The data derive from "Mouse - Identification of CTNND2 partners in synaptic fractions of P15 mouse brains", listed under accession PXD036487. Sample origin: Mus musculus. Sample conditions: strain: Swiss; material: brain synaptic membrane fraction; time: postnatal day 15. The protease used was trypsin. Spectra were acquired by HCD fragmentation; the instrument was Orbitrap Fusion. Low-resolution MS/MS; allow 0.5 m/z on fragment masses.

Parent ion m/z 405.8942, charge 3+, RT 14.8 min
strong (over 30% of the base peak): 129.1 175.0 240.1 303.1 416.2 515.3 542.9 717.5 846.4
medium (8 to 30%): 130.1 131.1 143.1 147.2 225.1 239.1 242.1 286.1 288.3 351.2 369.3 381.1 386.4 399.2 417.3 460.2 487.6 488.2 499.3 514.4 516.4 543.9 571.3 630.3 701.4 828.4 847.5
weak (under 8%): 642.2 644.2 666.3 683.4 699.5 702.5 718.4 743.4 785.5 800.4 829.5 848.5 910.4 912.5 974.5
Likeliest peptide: LQKESDVLQR (99%)
Precursor mass error: -0.9 ppm | Intensity explained: 62% | Bond coverage: 8 of 9
Interpreted peaks: 416.2 y_3, 303.1 y_2, 175.0 y_1, 542.9 y_9-H2O^2, 515.3 y_4, 846.4 y_7, 717.5 y_6, 286.1 y_2-NH3, 242.1 b_2, 630.3 y_5, 417.3 y_3 isotope, 351.2 b_6^2, 487.6 y_8^2, 225.1 b_2-NH3, 516.4 y_4 isotope, 701.4 b_6, 499.3 b_4, 399.2 y_3-NH3, 847.5 y_7 isotope, 828.4 y_7-H2O, 718.4 y_6 isotope, 829.5 y_7-H2O isotope, 800.4 b_7, 702.5 b_6 isotope, 683.4 b_6-H2O, 974.5 y_8